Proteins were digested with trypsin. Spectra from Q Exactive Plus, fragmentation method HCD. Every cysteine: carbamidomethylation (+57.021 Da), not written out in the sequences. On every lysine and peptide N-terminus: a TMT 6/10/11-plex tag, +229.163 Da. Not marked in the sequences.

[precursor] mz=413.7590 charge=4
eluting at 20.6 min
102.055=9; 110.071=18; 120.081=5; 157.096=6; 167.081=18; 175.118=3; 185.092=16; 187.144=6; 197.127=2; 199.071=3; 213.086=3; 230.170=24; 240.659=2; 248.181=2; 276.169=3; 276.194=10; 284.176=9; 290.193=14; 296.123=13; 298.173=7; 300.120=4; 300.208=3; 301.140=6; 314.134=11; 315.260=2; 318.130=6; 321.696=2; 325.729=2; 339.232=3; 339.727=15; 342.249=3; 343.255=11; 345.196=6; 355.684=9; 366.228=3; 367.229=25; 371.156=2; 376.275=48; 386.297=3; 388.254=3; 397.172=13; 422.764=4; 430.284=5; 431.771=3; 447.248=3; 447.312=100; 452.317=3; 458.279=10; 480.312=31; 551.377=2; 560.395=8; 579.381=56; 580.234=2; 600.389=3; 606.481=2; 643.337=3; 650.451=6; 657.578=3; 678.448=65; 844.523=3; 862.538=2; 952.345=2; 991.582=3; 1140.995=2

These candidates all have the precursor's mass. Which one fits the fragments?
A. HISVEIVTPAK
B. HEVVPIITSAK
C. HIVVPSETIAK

C
Compare the matched b and y ions: 6 for A, 4 for B and 14 for C.

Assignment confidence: 99%
Peak assignments: y1 = 376.275 | y2 = 447.312 | y3 = 560.395 | b1 = 367.229 | b2 = 480.312 | b2 2+ = 240.659 | b3 = 579.381 | b3 2+ = 290.193 | b4 = 678.448 | b4 2+ = 339.727 | b5 2+ = 388.254 | b6 = 862.538 | b6 2+ = 431.771 | b7 = 991.582 | y2-NH3 = 430.284 | b6-H2O = 844.523 | b6-H2O 2+ = 422.764 | a1 = 339.232 | a2 = 452.317 | a4 = 650.451 | PS-CO internal = 157.096 | PS-H2O internal = 167.081 | PS internal = 185.092 | VP internal = 197.127 | PSE-H2O internal = 296.123 | SET-H2O internal = 300.120 | PSE internal = 314.134 | SET internal = 318.130 | immonium E = 102.055 | immonium H = 110.071 | tag ion = 230.170